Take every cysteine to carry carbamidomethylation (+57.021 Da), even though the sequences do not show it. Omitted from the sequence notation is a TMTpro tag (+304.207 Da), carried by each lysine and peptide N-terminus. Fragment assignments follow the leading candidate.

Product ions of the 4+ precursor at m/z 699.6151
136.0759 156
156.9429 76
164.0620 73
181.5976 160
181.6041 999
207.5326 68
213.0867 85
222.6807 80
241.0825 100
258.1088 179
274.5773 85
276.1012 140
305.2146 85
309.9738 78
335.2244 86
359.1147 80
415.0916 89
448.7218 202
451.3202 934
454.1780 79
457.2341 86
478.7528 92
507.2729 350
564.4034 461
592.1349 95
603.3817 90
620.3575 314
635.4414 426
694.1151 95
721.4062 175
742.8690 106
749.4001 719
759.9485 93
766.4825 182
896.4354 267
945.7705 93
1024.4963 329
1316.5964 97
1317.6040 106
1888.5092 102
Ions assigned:
| m/z | ion |
|---|---|
| 136.0759 | immonium Y |
| 258.1088 | int(QE) |
| 276.1012 | int(M(ox)Q) |
| 305.2146 | intact tag |
| 451.3202 | y1 |
| 507.2729 | b2 |
| 564.4034 | y2 |
| 620.3575 | b3 |
| 635.4414 | y3 |
| 721.4062 | a4 |
| 749.4001 | b4 |
| 766.4825 | y4 |
| 896.4354 | b5 |
| 1024.4963 | b6 |
| 1316.5964 | b8 |
| 1317.6040 | b8 iso1 |
Putative peptide: SDLEM(ox)QYETLQEELMALK (confidence 99%)
Theoretical neutral mass: 2794.4266 Da; Precursor error: +1.7 ppm; Explained intensity: 61%; Bonds covered: 10 of 17; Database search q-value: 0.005; From protein: Keratin, type I cytoskeletal 9 (KRT9, P35527); Residues: 272-289; Protein's organism: Homo sapiens; Order not fixed by the main ion series: S1-D2, Y7-E8, T9-L14

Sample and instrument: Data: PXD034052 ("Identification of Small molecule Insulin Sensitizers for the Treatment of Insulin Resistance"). Biological source: Mus musculus. Recorded for this sample: multiplex: pooled TMTpro-16plex channels of mixed experimental conditions. Proteins were digested with trypsin. Precursors were fragmented using HCD; instrument: Orbitrap Eclipse.